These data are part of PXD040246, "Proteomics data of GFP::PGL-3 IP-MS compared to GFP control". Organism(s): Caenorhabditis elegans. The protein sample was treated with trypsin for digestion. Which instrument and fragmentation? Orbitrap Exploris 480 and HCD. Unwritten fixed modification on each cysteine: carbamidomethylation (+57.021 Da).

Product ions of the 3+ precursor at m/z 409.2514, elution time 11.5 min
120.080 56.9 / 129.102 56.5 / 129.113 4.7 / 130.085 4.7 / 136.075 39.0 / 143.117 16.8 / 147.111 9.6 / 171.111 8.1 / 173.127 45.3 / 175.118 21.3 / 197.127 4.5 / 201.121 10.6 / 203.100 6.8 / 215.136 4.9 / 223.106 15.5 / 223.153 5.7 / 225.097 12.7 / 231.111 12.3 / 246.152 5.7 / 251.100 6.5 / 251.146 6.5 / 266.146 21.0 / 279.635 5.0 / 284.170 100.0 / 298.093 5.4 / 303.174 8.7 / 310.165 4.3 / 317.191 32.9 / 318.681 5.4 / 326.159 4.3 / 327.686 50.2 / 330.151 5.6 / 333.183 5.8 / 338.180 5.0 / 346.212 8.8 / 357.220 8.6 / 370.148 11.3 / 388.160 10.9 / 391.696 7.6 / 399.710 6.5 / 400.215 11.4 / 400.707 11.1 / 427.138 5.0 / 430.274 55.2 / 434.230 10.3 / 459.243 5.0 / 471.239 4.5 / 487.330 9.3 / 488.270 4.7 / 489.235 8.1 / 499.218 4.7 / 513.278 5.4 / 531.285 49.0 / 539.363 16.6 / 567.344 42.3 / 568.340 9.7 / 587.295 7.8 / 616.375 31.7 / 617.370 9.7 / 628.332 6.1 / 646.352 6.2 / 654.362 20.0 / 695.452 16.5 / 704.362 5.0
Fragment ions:
ion	m/z
y1	175.118
y2	246.152
y3	333.183
y4	434.230
y5	531.285
y5²⁺	266.146
b3	357.220
b6	695.452
y5-H2O	513.278
imm(R)	129.113
Peptide matches:
  TRVPIKPTSAR - very likely
Formula: C53H96N18O15; Calculated mass: 1224.7303 Da; Intensity explained: 15%; Cleavages seen: 6 of 10; Precursor neutral mass: 1224.732 Da